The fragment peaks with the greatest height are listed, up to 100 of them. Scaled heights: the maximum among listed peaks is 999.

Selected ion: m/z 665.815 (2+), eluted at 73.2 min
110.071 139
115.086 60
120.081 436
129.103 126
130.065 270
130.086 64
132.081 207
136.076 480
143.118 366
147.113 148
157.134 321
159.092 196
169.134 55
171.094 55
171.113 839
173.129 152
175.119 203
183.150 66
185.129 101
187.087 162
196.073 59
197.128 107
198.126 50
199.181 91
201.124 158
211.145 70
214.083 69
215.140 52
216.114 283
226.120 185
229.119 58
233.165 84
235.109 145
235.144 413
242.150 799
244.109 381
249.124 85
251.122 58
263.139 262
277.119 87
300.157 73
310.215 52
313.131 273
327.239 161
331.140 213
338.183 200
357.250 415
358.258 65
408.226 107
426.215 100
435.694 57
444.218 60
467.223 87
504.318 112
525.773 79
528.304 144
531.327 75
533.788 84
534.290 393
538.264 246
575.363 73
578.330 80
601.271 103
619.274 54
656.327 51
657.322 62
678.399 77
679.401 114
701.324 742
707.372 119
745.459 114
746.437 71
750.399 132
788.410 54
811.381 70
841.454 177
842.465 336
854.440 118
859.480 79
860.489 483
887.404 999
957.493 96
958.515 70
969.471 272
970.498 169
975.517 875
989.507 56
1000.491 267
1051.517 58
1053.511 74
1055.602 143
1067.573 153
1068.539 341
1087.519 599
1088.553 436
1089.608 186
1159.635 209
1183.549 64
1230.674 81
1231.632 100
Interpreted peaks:
- 175.119: y1+
- 338.183: y2+
- 467.223: y3+
- 538.264: y4+
- 701.324: y5+
- 887.404: y6+
- 1000.491: y7+
- 1087.519: y8+
- 244.109: b2+
- 331.140: b3+
- 444.218: b4+
- 435.694: y6-NH3++
- 313.131: b3-H2O+
- 426.215: b4-H2O+
- 216.114: a2+
- 136.076: immonium Y
- 159.092: immonium W
Interpretation: GWSLWYAEYR, 99%
Modifications: none; Chemical formula: C65H83N15O16; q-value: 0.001; Species: Mus musculus; Observed mass: 1329.615 Da; Cleavage: one end was not made by the enzyme

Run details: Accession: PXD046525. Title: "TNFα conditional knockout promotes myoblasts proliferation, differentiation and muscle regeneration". Derived from Mus musculus. Sample conditions: material: primary myoblasts; genotype: floxed control (Tnf flox); time: 2 days differentiation; extract: nuclear protein fraction. The protease used was trypsin. Fragmentation by HCD; spectra measured on Orbitrap Exploris 480.